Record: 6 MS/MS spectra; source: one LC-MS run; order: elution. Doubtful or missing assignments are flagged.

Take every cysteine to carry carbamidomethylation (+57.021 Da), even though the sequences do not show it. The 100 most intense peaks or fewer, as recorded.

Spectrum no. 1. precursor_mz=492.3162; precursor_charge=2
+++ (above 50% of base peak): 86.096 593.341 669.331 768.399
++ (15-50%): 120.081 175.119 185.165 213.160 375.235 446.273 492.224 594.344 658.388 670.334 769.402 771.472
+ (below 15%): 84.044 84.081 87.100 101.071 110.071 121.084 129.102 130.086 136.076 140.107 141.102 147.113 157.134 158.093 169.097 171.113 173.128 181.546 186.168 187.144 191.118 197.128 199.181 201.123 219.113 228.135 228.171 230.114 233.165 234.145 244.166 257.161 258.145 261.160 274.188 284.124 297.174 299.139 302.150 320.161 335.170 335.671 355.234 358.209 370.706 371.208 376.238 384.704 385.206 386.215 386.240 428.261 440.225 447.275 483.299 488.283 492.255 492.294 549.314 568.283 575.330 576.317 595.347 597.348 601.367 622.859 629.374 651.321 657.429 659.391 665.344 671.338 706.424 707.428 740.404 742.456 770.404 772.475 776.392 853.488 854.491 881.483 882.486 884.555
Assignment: VLLGLK(+56.03)ER
Reliability: 90%
Modified residues: propionylation on K6; Share of listed intensity explained: 29%
Explained peaks: 175.119 is y1 | 488.283 is y3 | 601.367 is y4 | 658.388 is y5 | 771.472 is y6 | 386.240 is y6²⁺ | 884.555 is y7 | 213.160 is b2 | 158.093 is y1-NH3 | 185.165 is a2 | 355.234 is int GLK(+56.03) | 84.044 is immonium E-H2O | 86.096 is immonium L/I | 87.100 is immonium L/I 13C | 186.168 is a2 13C | 659.391 is y5 13C | 772.475 is y6 13C

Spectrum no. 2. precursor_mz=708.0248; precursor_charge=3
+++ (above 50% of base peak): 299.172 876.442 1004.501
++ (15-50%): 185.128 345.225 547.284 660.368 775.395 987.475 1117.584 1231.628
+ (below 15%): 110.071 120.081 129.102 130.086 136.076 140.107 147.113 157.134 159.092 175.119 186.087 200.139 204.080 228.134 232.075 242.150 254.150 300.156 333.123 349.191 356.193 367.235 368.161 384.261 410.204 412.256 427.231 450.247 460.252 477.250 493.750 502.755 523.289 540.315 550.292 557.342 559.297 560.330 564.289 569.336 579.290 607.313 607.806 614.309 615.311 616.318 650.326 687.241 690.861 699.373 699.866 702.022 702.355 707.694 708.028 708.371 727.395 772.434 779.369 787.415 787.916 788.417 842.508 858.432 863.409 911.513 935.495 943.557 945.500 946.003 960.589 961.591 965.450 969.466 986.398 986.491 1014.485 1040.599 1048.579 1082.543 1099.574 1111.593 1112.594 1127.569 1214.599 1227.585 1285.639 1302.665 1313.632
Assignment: CATSKPAFFAEK(+56.03)LHQAMK with an M+1 precursor
Reliability: 40%
Explained peaks: 147.113 is y1 | 349.191 is y3 | 477.250 is y4 | 614.309 is y5 | 727.395 is y6 | 911.513 is y7 | 1111.593 is y9 | 787.415 is y13²⁺ | 945.500 is y16²⁺ | 232.075 is b2 | 333.123 is b3 | 863.409 is b8 | 129.102 is y1-H2O | 130.086 is y1-NH3 | 204.080 is a2 | 702.022 is parent-NH3³⁺ | 707.694 is parent³⁺ | 110.071 is immonium H | 120.081 is immonium F | 615.311 is y5 13C | 702.355 is parent-NH3³⁺ 13C | 708.028 is parent³⁺ 13C | 787.916 is y13²⁺ 13C | 788.417 is y13²⁺ 13C2 | 946.003 is y16²⁺ 13C | 1112.594 is y9 13C

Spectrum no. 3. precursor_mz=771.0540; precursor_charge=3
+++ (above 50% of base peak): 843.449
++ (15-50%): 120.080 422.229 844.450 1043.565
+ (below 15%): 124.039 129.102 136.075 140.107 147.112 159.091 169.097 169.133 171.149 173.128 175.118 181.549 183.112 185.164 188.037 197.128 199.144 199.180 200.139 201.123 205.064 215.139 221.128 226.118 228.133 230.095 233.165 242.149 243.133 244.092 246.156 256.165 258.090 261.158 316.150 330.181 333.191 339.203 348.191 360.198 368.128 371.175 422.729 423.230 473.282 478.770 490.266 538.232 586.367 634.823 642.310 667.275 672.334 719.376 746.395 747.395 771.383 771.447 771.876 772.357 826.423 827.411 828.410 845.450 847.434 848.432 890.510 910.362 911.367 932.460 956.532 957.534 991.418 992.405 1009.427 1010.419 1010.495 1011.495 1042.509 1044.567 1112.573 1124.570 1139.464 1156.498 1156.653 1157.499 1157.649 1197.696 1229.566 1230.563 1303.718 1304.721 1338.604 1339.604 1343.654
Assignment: TFGK(+56.03)QQWQQLYDTLNAWK
Reliability: 35%
Explained peaks: 147.112 is y1 | 333.191 is y2 | 847.434 is y7 | 1010.495 is y8 | 490.266 is b4 | 746.395 is b6 | 932.460 is b7 | 129.102 is y1-H2O | 1042.509 is b8-H2O | 221.128 is a2 | 120.080 is immonium F | 136.075 is immonium Y | 159.091 is immonium W | 747.395 is b6 13C

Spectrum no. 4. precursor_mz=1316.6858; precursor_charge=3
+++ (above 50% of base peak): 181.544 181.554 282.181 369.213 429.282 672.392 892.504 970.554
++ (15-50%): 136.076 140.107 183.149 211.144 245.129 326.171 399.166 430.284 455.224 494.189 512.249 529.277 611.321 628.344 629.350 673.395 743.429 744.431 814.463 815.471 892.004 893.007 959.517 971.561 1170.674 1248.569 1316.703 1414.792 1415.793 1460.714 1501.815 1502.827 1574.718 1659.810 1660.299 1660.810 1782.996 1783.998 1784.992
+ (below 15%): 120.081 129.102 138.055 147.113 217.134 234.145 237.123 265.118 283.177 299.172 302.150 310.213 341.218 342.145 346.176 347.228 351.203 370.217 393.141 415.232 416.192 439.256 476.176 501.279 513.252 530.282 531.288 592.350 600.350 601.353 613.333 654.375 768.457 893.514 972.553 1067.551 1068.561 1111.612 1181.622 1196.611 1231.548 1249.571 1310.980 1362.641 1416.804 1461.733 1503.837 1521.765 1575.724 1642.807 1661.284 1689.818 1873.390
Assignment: YTPTQQGNMQVLVTYGGDPIPK(+56.03)SPFTVGVAAPLDLSK with an M+2 precursor
Reliability: 40%
Explained peaks: 147.113 is y1 | 234.145 is y2 | 347.228 is y3 | 672.392 is y6 | 743.429 is y7 | 814.463 is y8 | 970.554 is y10 | 1170.674 is y12 | 1414.792 is y14 | 1501.815 is y15 | 1782.996 is y17 | 892.004 is y17²⁺ | 1111.612 is y22²⁺ | 265.118 is b2 | 1248.569 is b11 | 1460.714 is b13 | 129.102 is y1-H2O | 654.375 is y6-H2O | 1231.548 is b11-NH3 | 237.123 is a2 | 282.181 is int APL | 299.172 is int GVAA | 326.171 is int DPI | 341.218 is int QVL | 346.176 is int PFT | 351.203 is int PK(+56.03)S-H2O | 369.213 is int PK(+56.03)S | 393.141 is int YGGD | 439.256 is int PLDL | 455.224 is int PTQQ | 512.249 is int PTQQG | 613.333 is int PK(+56.03)SPF | 120.081 is immonium F | 136.076 is immonium Y | 370.217 is int PK(+56.03)S 13C | 513.252 is int PTQQG 13C | 673.395 is y6 13C | 744.431 is y7 13C | 815.471 is y8 13C | 892.504 is y17²⁺ 13C | 893.007 is y17²⁺ 13C2 | 893.514 is y17²⁺ 13C3 | 971.561 is y10 13C | 1249.571 is b11 13C | 1415.793 is y14 13C | 1416.804 is y14 13C2 | 1502.827 is y15 13C | 1503.837 is y15 13C2 | 1783.998 is y17 13C | 1784.992 is y17 13C2

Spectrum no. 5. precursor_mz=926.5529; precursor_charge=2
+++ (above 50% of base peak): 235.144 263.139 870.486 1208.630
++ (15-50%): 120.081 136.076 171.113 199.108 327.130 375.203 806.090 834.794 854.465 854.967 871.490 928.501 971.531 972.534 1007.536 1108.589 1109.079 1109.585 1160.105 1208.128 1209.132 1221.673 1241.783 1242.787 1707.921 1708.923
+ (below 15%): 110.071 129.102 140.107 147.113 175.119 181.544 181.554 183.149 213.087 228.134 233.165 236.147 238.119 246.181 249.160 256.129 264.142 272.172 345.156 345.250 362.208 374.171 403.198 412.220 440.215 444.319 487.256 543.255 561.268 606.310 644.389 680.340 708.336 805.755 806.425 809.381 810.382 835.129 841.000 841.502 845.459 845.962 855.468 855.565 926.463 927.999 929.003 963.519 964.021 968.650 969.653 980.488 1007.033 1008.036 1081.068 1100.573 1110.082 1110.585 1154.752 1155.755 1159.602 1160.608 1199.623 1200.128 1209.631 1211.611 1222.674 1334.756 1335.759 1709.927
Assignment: GLPDNISSVLNK(+56.03)LVVVK with an M+1 precursor
Reliability: 40%
Explained peaks: 147.113 is y1 | 246.181 is y2 | 345.250 is y3 | 444.319 is y4 | 855.565 is y7 | 968.650 is y8 | 1154.752 is y10 | 1241.783 is y11 | 841.000 is y15²⁺ | 171.113 is b2 | 129.102 is y1-H2O | 841.502 is y15²⁺ 13C | 969.653 is y8 13C | 1155.755 is y10 13C | 1242.787 is y11 13C

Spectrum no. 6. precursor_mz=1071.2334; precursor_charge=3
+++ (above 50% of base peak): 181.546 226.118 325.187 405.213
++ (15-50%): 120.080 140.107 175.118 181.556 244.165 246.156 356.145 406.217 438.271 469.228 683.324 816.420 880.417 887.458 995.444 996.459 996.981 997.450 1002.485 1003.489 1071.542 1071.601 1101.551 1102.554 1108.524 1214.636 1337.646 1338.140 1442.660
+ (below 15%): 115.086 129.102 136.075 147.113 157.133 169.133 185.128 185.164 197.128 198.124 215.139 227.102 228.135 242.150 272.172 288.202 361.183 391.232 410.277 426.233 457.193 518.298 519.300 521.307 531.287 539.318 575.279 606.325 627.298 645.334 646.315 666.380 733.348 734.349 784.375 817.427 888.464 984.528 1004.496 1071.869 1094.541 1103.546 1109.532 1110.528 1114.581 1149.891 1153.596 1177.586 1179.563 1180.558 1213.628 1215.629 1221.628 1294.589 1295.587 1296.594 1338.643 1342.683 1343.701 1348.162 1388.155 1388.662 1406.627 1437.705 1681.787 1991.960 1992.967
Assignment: LANQFAIYKPVTDFFLQLVDAGK(+56.03)VDDAR with an M+1 precursor
Reliability: 90%
Modified residues: propionylation on K23; Share of listed intensity explained: 20%
Explained peaks: 175.118 is y1 | 246.156 is y2 | 361.183 is y3 | 575.279 is y5 | 816.420 is y7 | 887.458 is y8 | 1002.485 is y9 | 1101.551 is y10 | 1214.636 is y11 | 1342.683 is y12 | 185.128 is b2 | 645.334 is b6 | 157.133 is a2 | 120.080 is immonium F | 136.075 is immonium Y | 817.427 is y7 13C | 888.464 is y8 13C | 1003.489 is y9 13C | 1004.496 is y9 13C2 | 1102.554 is y10 13C | 1215.629 is y11 13C

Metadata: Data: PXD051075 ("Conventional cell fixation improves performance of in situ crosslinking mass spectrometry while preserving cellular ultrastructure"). Species listed for the study: Escherichia coli and Homo sapiens. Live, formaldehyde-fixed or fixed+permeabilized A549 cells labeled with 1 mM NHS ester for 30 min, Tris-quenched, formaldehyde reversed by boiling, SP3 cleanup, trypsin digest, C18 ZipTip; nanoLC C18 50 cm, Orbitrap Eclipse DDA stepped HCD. Conditions of this sample: strain: A549; material: cells; treatment: no fixation; dose: 1 mM labeling reagent; time: 30 min labeling; medium: Ham's F-12K with 10% FBS. The proteins had been digested by trypsin. Instrument and fragmentation method: Orbitrap Eclipse, HCD.